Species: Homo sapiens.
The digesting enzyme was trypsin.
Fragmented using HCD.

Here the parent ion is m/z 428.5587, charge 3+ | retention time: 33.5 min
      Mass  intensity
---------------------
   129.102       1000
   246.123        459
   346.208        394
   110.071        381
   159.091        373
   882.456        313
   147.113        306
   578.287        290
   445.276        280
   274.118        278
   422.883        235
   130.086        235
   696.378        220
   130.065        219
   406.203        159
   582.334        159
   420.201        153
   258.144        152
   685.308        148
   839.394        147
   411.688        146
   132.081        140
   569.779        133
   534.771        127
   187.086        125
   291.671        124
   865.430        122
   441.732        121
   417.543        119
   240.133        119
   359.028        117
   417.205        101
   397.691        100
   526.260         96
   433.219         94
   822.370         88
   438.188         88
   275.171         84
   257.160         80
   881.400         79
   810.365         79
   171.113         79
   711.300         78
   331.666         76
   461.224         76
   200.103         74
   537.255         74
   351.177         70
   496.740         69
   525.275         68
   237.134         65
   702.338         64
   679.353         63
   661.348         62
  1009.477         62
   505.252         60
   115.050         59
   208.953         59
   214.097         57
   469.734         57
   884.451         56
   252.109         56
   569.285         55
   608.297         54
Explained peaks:
129.102: y1-H2O+
246.123: int SW-CO
346.208: y3+
110.071: immonium H
159.091: immonium W
882.456: y7+
147.113: y1+
578.287: y9++
445.276: y4+
274.118: int SW
422.883: precursor-NH3+++
130.086: y1-NH3+
696.378: y6+
582.334: y5+
420.201: b6++
258.144: y2-NH3+
685.308: b5-NH3+
839.394: b6+
411.688: b6-NH3++
569.779: y9-NH3++
534.771: y8++
291.671: y5++
865.430: y7-NH3+
441.732: y7++
526.260: y8-NH3++
433.219: y7-NH3++
822.370: b6-NH3+
438.188: int WNH
275.171: y2+
257.160: y2-H2O+
171.113: int VA
461.224: b7-NH3++
200.103: int AQ
537.255: int WNHV
351.177: int NHV
496.740: b8-NH3++
237.134: int HV
702.338: b5+
679.353: y6-NH3+
505.252: b8++
469.734: b7++
252.109: int NH
569.285: b9++
Call: KSWWNHVAQK
Match probability: 0.99
Next best: none in contention
Modifications: none
Molecular formula: C60H86N18O14
Theoretical neutral mass: 1282.6571 Da
Intensity explained: 79%
Bonds covered: 9 of 9
Protein match: Fatty acid desaturase 3 (FADS3, Q9Y5Q0)
Residues whose order the peaks leave open: none